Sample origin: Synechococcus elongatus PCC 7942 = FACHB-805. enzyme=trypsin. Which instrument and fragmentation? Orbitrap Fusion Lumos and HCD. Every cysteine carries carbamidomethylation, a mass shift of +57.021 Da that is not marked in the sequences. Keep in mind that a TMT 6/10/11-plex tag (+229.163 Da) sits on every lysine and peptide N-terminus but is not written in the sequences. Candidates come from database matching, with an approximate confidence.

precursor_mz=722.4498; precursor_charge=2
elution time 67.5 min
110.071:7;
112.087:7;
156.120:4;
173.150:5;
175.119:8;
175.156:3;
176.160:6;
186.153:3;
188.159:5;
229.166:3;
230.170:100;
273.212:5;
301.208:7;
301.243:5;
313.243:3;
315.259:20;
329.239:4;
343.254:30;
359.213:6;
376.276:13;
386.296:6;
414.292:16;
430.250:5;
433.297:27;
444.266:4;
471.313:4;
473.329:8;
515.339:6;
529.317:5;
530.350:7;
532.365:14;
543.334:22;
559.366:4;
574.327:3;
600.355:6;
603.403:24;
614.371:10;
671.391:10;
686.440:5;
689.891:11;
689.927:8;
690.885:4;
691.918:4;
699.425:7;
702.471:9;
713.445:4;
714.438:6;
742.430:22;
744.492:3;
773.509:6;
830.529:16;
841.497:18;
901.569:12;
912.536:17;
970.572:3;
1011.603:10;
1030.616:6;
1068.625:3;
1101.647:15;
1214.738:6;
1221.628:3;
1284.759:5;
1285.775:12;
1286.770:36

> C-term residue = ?
K (lysine).

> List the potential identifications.
LAEAGAVAVGK
Conf.: 0.99

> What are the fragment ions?
tag ion (230.170); b1 (343.254); y2 (433.297); y4 (603.403); b3 (543.334); b6 (742.430); a1 (315.259); b7 (841.497); b8 (912.536); b2 (414.292); y7 (830.529); y10 (1101.647); y3 (532.365); y1 (376.276); y8 (901.569); b5 (671.391); b4 (614.371); b9 (1011.603); y5 (702.471); a3 (515.339); y9 (1030.616); y6 (773.509); a2 (386.296); a6 (714.438); p-H2O²⁺ (713.445); b10 (1068.625)